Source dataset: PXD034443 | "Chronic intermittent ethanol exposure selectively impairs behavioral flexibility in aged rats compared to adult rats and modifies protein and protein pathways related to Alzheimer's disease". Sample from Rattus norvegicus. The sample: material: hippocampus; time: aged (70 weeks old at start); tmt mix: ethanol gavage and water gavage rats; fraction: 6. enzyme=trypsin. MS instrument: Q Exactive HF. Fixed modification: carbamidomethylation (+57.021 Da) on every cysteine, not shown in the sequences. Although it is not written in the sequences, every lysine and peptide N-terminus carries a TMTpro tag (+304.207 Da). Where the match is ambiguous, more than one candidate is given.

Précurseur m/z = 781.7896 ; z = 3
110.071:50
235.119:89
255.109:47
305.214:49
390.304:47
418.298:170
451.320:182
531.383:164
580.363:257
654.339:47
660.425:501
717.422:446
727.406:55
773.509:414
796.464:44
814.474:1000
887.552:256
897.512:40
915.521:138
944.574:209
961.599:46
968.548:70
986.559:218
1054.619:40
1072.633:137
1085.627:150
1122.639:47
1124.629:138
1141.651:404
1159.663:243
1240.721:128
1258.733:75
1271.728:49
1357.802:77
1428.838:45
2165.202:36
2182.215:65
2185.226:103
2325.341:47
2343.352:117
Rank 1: IIEINGQSVVATPHEK (prob. 99%)
Mods: only the fixed ones; Formula: C92[13C]14H177N23[15N]4O31; Calculated monoisotopic mass: 2342.3455 Da; Error: +0.6 ppm; Bond coverage: 15 of 15; Protein: Amyloid-beta A4 precursor protein-binding family A member 1 (Apba1, O35430); Protein positions: 790-805; Protein's organism: Rattus norvegicus; Precursor neutral mass: 2342.347 Da; Order not shown by the fragments: none
Fragment assignments: immonium H (110.07), int PH (235.12), cleaved tag (305.21), a1 (390.30), b1 (418.30), y1 (451.32), b2 (531.38), y2 (580.36), b3 (660.43), y3 (717.42), b4 (773.51), y4-H2O (796.46), y4 (814.47), b5 (887.55), y5-H2O (897.51), y5 (915.52), b6 (944.57), y6-H2O (968.55), y6 (986.56), b7-H2O (1054.62), b7 (1072.63), y7 (1085.63), b8-H2O (1141.65), b8 (1159.66), b9-H2O (1240.72), b9 (1258.73), y9 (1271.73), b10 (1357.80), b11 (1428.84), prec (2343.35)